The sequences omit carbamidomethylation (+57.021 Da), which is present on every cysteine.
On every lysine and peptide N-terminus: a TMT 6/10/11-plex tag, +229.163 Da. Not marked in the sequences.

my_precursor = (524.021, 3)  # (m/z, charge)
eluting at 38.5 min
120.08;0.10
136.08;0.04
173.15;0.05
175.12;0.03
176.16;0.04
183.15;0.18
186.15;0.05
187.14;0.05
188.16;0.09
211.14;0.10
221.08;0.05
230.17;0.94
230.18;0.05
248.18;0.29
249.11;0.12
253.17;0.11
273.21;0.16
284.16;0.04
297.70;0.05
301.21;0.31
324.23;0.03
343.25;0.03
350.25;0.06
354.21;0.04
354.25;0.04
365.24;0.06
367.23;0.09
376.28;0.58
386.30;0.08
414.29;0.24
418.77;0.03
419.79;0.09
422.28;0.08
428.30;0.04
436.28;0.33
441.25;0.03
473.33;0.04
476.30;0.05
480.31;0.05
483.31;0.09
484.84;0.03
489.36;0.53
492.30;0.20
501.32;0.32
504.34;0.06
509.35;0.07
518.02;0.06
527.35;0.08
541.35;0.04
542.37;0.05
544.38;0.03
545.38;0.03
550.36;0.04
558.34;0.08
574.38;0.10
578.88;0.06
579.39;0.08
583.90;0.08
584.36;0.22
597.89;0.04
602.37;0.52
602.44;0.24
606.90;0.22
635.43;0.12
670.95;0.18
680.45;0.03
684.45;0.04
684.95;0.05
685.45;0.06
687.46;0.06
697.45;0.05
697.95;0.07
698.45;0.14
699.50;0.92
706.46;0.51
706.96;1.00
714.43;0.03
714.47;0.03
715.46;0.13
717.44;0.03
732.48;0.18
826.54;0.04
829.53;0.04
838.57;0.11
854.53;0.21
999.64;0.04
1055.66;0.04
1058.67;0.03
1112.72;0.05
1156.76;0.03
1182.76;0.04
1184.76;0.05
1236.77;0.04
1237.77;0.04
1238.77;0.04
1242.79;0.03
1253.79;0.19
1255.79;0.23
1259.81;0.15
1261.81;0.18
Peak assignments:
- 376.28: y1
- 489.36: y2
- 602.44: y3
- 699.50: y4
- 350.25: y4²⁺
- 428.30: y5²⁺
- 484.84: y6²⁺
- 1156.76: y8
- 578.88: y8²⁺
- 635.43: y9²⁺
- 301.21: b1
- 414.29: b2
- 501.32: b3
- 602.37: b4
- 715.46: b5
- 436.28: b6²⁺
- 541.35: b8²⁺
- 597.89: b9²⁺
- 838.57: y5-NH3
- 419.79: y5-NH3²⁺
- 483.31: b3-H2O
- 584.36: b4-H2O
- 697.45: b5-H2O
- 854.53: b6-NH3
- 476.30: b7-NH3²⁺
- 273.21: a1
- 386.30: a2
- 473.33: a3
- 574.38: a4
- 687.46: a5
- 518.02: prec-H2O³⁺
- 183.15: int PL-CO
- 211.14: int PL
- 324.23: int PLL
- 230.17: whole tag
- 579.39: y8²⁺ M+1
Sequence: ALSTLRPLLK - near certain
Elemental formula: C67[13C]8H134N16[15N]2O17
Calculated monoisotopic mass: 1569.0383 Da
Matched intensity: 54%
Source protein: Pyridine nucleotide-disulfide oxidoreductase domain-containing protein 2 (Pyroxd2, Q68FT3)
Residues: 198-207
Protein's organism: Rattus norvegicus
Precursor neutral mass: 1569.041 Da
Stretches of unproven order: none

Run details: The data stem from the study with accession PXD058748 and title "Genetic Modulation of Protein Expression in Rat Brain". Sample from Rattus norvegicus. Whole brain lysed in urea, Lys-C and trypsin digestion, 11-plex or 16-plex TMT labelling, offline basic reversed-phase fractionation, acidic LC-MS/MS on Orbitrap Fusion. The sample: material: whole brain. Protease for the digest: trypsin. The spectra come from Orbitrap Fusion, and fragmentation was by HCD.